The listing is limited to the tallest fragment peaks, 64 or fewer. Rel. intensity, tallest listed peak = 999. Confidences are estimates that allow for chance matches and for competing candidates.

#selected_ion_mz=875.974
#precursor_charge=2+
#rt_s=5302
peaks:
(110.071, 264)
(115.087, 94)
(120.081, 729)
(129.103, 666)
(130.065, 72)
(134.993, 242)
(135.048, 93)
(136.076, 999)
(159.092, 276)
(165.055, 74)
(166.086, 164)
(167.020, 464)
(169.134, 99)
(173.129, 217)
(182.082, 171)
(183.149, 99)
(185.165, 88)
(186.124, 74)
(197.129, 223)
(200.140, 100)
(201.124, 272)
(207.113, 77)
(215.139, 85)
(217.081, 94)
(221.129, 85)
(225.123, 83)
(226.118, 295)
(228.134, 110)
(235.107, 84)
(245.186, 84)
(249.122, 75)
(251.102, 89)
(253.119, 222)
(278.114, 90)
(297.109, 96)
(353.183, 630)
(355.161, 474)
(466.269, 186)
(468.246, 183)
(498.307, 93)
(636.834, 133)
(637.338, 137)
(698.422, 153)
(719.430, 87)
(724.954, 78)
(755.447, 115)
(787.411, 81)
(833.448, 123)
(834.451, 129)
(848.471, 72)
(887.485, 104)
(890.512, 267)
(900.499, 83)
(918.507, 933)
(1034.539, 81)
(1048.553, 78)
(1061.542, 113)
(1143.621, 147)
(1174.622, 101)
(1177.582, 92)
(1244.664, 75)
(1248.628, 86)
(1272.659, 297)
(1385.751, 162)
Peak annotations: 166.086 (y1 +F), 253.119 (y2 +S), 833.448 (y7), 498.307 (b4), 698.422 (b6 +SI), 755.447 (b7 +G), 918.507 (b8 +Y), 1143.621 (b10 +PQ), 1272.659 (b11 +E), 636.834 (b11^2+), 1385.751 (b12 +L), 235.107 (y2-H2O), 900.499 (b8-H2O), 890.512 (a8), 1244.664 (a11), 355.161 (int(PQE)), 468.246 (int(PQEL)), 120.081 (immonium F), 136.076 (immonium Y), 637.338 (b11^2+ isotope), 834.451 (y7 isotope)
Suggested sequence: ERLVSIGYPQELLSF (0.99)
Modified residues: none
Share of listed intensity explained: 46%
Protein: Cytosolic purine 5'-nucleotidase (NT5C2, P49902)
Position in protein: 75-89
Protein's organism: Homo sapiens
Stretches of unproven order: E1-V4, S5-I6, P9-Q10

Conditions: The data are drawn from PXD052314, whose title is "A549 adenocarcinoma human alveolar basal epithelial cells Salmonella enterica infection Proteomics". Species listed for the study: Escherichia coli and Homo sapiens. No protease step here; the peptides were measured undigested. Which instrument and fragmentation? Orbitrap Exploris 480 and HCD.